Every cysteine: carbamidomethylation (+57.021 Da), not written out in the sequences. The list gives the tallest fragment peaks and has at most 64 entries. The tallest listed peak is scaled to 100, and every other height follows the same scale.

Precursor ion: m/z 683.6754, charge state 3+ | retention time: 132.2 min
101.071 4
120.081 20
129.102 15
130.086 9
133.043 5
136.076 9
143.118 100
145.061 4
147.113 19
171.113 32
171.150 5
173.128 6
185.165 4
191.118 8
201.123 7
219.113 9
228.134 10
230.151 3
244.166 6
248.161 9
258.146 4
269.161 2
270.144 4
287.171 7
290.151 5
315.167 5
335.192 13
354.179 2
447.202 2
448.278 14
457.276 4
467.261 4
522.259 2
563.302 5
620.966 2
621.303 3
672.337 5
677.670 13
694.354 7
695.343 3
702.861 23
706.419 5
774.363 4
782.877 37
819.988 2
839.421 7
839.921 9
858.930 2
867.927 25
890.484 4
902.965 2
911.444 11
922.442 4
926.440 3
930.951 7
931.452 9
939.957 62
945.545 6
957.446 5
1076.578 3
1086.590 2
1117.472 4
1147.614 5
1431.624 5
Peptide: GLGSGICPNRETLMDLSTK, 99%
Formula: C84H145N25O30S2
Mass error: +0.6 ppm
Backbone bonds with an ion: 11 of 18
Precursor neutral mass: 2048.004 Da
Residues whose order the peaks leave open: G1-L2, P8-M14
Ion assignments:
147.11  y1
248.16  y2
335.19  y3
448.28  y4
563.30  y5
702.86  y12 2+
782.88  y13 2+
839.42  y14 2+
867.93  y15 2+
911.44  y16 2+
939.96  y17 2+
171.11  b2
228.13  b3
315.17  b4
129.10  y1-H2O
130.09  y1-NH3
230.15  y2-H2O
774.36  y13-NH3 2+
858.93  y15-H2O 2+
930.95  y17-H2O 2+
931.45  y17-NH3 2+
354.18  b5-H2O
467.26  b6-H2O
143.12  a2
287.17  a4
677.67  precursor-H2O 3+
145.06  internal GS
173.13  internal LS-CO
201.12  internal LS
258.15  internal LGS
133.04  immonium C(cam)
839.92  y14 2+ 13C

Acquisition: Species: Homo sapiens. Experimental condition: method: Q Exactive, LC-MS/MS. The fragmentation method was HCD.